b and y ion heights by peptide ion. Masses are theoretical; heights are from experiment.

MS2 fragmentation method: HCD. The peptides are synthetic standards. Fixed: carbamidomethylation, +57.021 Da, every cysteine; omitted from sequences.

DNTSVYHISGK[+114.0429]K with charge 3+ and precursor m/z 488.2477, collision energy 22
147.113	1	y1
230.077	25	b2
323.698	2	y5++
331.125	7	b3
392.227	5	y6++
446.272	3	y3
473.759	24	y7++
523.293	30	y8++
533.304	12	y4
566.809	65	y9++
617.333	100	y10++
646.388	7	y5
674.354	4	y11++
783.447	2	y6
946.510	1	y7

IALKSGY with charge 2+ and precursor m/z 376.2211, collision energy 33
182.081	27	y1
185.128	34	b2
239.103	8	y2
326.135	12	y3
454.230	100	y4
567.314	42	y5
638.351	48	y6

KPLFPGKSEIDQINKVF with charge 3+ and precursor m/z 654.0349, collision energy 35
166.086	88	y1
197.128	12	y3++
226.155	50	b2
265.155	42	y2
339.239	38	b3
393.250	23	y3
486.307	100	b4
492.779	12	b9++
507.293	15	y4
549.321	12	b10++
583.360	12	b5
596.814	4	y10++
606.835	27	b11++
620.377	4	y5
640.382	15	b6
670.864	27	b12++
737.899	15	y13++
748.435	4	y6
768.477	8	b7
784.428	15	b14++
848.475	4	b15++
863.462	8	y7
984.551	8	b9
1097.635	4	b10
1212.662	4	b11

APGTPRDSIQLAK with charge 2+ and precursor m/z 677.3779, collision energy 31
147.113	68	y1
169.097	6	b2
218.150	71	y2
226.119	6	b3
327.166	17	b4
331.234	36	y3
459.293	6	y4
512.265	100	b10++
514.298	10	y9++
568.807	36	b11++
593.333	6	y11++
604.325	18	b12++
641.859	59	y12++
659.409	4	y6
695.347	12	b7
782.379	5	b8
895.463	34	b9
1023.522	86	b10
1027.589	19	y9
1136.606	55	b11
1185.659	13	y11
1207.643	52	b12

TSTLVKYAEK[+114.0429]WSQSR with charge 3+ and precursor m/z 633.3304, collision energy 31
175.119	10	y1
189.087	32	b2
262.151	11	y2
290.135	10	b3
332.164	3	y5++
390.210	17	y3
403.219	10	b4
453.233	27	y6++
477.242	80	y4
502.287	5	b5
517.754	4	y7++
553.273	6	y8++
618.335	3	b10++
634.805	10	y9++
663.321	87	y5
698.852	66	y10++
711.375	5	b11++
748.386	75	y11++
754.891	2	b12++
793.445	6	b7
804.928	46	y12++
855.452	100	y13++
864.483	6	b8
898.968	26	y14++
905.459	18	y6
993.525	7	b9
1034.501	14	y7
1105.538	16	y8
1268.602	23	y9
1396.697	6	y10

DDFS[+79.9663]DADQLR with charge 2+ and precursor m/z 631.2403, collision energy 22
175.119	57	y1
231.061	41	b2
288.203	22	y2
378.130	22	b3
416.262	29	y3
516.213	100	y8++
531.289	82	y4
573.727	71	y9++
602.326	64	y5
717.353	47	y6
731.192	20	b6
884.351	87	y7
1031.419	23	y8

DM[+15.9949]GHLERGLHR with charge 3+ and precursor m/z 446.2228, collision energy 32
175.119	21	y1
263.070	4	b2
312.178	2	y2
319.696	5	y5++
384.217	10	y6++
440.759	28	y7++
457.150	1	b4
482.283	5	y4
509.289	24	y8++
537.799	100	y9++